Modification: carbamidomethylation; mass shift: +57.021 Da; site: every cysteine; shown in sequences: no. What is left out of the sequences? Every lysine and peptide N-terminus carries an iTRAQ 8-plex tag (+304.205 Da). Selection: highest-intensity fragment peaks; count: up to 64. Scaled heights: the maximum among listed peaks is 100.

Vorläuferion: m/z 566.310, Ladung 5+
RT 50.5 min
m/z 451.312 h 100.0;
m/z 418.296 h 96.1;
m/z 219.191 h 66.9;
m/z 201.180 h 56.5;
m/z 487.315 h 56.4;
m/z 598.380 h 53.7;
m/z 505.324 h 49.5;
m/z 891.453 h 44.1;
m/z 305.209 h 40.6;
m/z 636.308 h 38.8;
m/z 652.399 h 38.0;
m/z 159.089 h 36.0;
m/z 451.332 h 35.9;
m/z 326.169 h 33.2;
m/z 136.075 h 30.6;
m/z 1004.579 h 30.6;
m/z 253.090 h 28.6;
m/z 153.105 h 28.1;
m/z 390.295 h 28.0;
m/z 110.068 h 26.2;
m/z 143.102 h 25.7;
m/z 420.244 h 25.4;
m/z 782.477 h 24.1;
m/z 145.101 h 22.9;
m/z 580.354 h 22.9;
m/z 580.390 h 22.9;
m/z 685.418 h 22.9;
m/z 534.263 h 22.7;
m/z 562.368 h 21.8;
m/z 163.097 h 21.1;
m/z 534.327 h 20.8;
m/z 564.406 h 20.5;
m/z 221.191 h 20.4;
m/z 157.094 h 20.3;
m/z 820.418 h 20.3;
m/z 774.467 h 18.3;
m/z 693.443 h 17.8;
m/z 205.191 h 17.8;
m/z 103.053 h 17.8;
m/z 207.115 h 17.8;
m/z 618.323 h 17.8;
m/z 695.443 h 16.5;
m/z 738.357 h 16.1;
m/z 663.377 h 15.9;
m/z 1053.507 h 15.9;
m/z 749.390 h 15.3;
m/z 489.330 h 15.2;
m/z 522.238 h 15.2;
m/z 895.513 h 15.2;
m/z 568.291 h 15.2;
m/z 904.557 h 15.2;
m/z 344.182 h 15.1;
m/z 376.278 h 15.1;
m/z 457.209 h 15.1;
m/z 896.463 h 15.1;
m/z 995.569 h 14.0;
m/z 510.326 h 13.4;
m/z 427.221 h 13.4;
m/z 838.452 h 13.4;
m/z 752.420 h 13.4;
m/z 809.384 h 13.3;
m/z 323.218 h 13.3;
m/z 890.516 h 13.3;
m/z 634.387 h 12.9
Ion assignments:
110.07 → H immonium
159.09 → W immonium
305.21 → whole tag
390.30 → a1
418.30 → b1
451.31 → y1
487.32 → b2-H2O
505.32 → b2
598.38 → y2
634.39 → b3-H2O
652.40 → b3
685.42 → y3
782.48 → y4
838.45 → b5
Proposed peptide: LSFADGVWVDHSLSLNPSFK [good]
Mods: only the fixed ones
Formula: C117[13C]14H199N31[15N]2O36
Theoretical neutral mass: 2826.5166 Da
Intensity explained: 35%
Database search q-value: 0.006
Measured neutral mass: 2826.514 Da
Order not fixed by the main ion series: A4-D5, G6-N16

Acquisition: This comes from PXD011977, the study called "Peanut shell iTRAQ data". Sample source (organism): Arachis hypogaea. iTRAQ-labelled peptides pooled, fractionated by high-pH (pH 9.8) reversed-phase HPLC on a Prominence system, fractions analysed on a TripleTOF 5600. Sample conditions: run type: fraction series; material: shell; extract: high-pH reversed-phase peptide fraction; itraq channels: mixed treatment conditions. Proteins were cut into peptides with trypsin. Instrument of acquisition: TripleTOF 5600.